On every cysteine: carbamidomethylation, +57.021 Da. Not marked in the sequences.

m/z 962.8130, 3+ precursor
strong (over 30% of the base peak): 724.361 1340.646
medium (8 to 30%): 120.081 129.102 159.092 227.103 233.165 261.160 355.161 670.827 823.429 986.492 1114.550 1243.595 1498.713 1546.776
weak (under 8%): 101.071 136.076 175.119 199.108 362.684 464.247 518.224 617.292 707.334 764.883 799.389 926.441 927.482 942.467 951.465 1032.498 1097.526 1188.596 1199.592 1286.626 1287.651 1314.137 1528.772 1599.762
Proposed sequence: FIWTNHKFNVTGTPEQYVPYSTTR
Match confidence: firm, 99%
PTMs: none
Monoisotopic mass: 2885.4137 Da
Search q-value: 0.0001
From protein: NADH dehydrogenase [ubiquinone] 1 alpha subcomplex subunit 12 (NDUFA12, Q9UI09)
Species: Homo sapiens
Observed mass: 2885.417 Da
Ions assigned: 101.07 = imm Q, 120.08 = imm F, 136.08 = imm Y, 159.09 = imm W, 175.12 = y1, 199.11 = int(TP), 227.10 = int(PE), 233.17 = a2, 261.16 = b2, 355.16 = int(PEQ), 362.68 = y6²⁺, 464.25 = y4, 518.22 = int(PEQY), 617.29 = int(PEQYV), 670.83 = y11²⁺, 707.33 = y6-NH3, 724.36 = y6, 764.88 = b13-H2O²⁺, 799.39 = b6, 823.43 = y7, 927.48 = b7, 986.49 = y8, 1032.50 = b17²⁺, 1097.53 = y9-NH3, 1114.55 = y9, 1188.60 = b9, 1243.60 = y10, 1287.65 = b10, 1340.65 = y11, 1498.71 = y13, 1528.77 = b13-H2O, 1546.78 = b13, 1599.76 = y14

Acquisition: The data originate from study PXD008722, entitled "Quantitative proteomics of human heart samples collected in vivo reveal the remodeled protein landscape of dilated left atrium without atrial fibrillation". Material from Homo sapiens was analysed. Conditions of this sample: material: right atrium biopsy; clinical group: mitral valve regurgitation; fraction: 6. Digestion: trypsin. Acquisition details: instrument Q Exactive, fragmentation HCD.